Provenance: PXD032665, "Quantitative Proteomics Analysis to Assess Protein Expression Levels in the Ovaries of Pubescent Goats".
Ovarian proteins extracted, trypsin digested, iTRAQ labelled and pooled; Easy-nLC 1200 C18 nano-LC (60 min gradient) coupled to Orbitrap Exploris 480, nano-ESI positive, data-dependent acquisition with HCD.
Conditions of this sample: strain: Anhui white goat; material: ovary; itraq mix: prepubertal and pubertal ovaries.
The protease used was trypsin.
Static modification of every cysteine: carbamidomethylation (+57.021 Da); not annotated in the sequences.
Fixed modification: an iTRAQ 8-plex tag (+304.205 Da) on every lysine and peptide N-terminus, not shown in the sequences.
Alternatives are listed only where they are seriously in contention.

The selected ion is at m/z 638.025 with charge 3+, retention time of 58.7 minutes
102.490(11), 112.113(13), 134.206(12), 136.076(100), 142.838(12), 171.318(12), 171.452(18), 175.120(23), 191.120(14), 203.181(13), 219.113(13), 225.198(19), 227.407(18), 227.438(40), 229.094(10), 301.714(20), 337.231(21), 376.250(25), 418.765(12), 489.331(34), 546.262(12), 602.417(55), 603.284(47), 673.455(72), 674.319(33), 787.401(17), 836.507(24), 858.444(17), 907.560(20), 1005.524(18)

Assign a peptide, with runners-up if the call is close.
  ALLAYAFALAGNQER (confidence 99%)

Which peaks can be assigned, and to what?
Y immonium = 136.076; b4 = 673.455; b3 = 602.417; y5 = 603.284; b2 = 489.331; y6 = 674.319; b1 = 376.250; b5 = 836.507; y1 = 175.120; b6 = 907.560; y9 = 1005.524; y7 = 787.401; y8 = 858.444; internal AF-CO = 191.120; internal AF = 219.113; y4 = 546.262

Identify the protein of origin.
Alpha-2-macroglobulin (A2M, Q7SIH1, Bos taurus), residues 1185 to 1199; number of other genes with the same peptide: 2.

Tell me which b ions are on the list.
b1, b2, b3, b4, b5 and b6.